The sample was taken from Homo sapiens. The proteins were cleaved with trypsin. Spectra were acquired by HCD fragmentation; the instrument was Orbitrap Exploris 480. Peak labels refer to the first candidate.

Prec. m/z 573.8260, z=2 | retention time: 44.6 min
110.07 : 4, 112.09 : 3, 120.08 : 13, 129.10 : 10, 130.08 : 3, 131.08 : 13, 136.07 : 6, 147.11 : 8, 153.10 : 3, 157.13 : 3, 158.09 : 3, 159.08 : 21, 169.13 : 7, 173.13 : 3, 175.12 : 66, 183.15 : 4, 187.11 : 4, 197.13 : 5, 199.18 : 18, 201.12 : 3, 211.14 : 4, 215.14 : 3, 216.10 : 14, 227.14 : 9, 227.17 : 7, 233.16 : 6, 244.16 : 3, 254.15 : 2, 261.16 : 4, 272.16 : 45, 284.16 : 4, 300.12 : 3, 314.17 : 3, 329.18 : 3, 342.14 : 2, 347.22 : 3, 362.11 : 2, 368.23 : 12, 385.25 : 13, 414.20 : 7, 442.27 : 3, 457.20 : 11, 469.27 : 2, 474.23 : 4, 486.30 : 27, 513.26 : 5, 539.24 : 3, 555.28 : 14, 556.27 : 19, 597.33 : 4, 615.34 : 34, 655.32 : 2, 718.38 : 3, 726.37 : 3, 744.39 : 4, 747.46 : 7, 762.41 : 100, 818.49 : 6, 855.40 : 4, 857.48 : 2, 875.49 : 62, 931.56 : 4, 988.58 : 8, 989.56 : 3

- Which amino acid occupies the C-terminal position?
  Arginine, R.

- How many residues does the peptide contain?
  Number of residues: 10.

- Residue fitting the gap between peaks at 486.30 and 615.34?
  For a gap of 129.04, the match is glutamate (E), with residue mass 129.04.

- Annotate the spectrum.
  175.12 y1, 486.30 y4, 615.34 y5, 875.49 y7, 988.58 y8, 159.08 b2, 272.16 b3, 158.09 y1-NH3, 368.23 y3-NH3, 469.27 y4-NH3, 597.33 y5-H2O, 857.48 y7-H2O, 254.15 b3-H2O, 744.39 b7-H2O, 131.08 a2, 244.16 a3, 183.15 int PL-CO, 199.18 int II-CO, 211.14 int PL, 227.17 int II, 233.16 int IF-CO, 261.16 int IF, 112.09 imm(R-NH3), 120.08 imm(F)

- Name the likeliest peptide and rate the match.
  SAIIFETPLR (prob. 0.99)

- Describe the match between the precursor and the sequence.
  With a calculated m/z of 573.8295, the error comes to -6.1 ppm.

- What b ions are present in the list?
  b2 and b3.

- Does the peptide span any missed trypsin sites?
  No missed sites.

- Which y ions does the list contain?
  y1, y4, y5, y7 and y8.